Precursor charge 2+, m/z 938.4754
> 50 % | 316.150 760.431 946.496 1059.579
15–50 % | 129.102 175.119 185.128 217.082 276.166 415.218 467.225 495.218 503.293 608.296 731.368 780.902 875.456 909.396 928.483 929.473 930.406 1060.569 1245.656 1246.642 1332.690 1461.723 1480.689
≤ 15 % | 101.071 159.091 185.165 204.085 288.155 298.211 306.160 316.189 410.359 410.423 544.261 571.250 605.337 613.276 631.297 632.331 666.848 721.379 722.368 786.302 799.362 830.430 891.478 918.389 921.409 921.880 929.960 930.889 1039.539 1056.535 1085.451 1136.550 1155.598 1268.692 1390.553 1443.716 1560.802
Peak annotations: 101.071 = immonium Q; 159.091 = immonium W; 175.119 = y(1); 185.128 = IA internal; 217.082 = b(2); 288.155 = a(3); 316.150 = b(3); 415.218 = b(4); 503.293 = y(4); 544.261 = b(5); 613.276 = b(6)-H2O; 631.297 = b(6); 632.331 = y(5); 666.848 = y(11)(2+); 722.368 = y(12)-H2O(2+); 731.368 = y(12)(2+); 760.431 = y(6); 780.902 = y(13)(2+); 799.362 = b(7)-H2O; 830.430 = y(14)(2+); 875.456 = y(7); 928.483 = y(8)-H2O; 929.473 = precursor-H2O(2+); 929.960 = precursor-NH3(2+); 946.496 = y(8); 1059.579 = y(9); 1245.656 = y(10); 1332.690 = y(11); 1443.716 = y(12)-H2O; 1461.723 = y(12); 1560.802 = y(13)
Top hit: TDVVESWIADKETQVR
Certainty: almost certain
Formula: C81H130N22O29; Calculated monoisotopic mass: 1874.9374 Da; Intensity explained: 62%; Backbone bonds with an ion: 12 of 15; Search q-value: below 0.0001; Residues whose order the peaks leave open: T1-D2, T13-V15

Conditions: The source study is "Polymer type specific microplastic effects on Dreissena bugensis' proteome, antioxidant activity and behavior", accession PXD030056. Biological source: Dreissena rostriformis bugensis. Sample details: material: digestive gland. The protease used was trypsin. What were the spectra measured on? Q Exactive HF-X.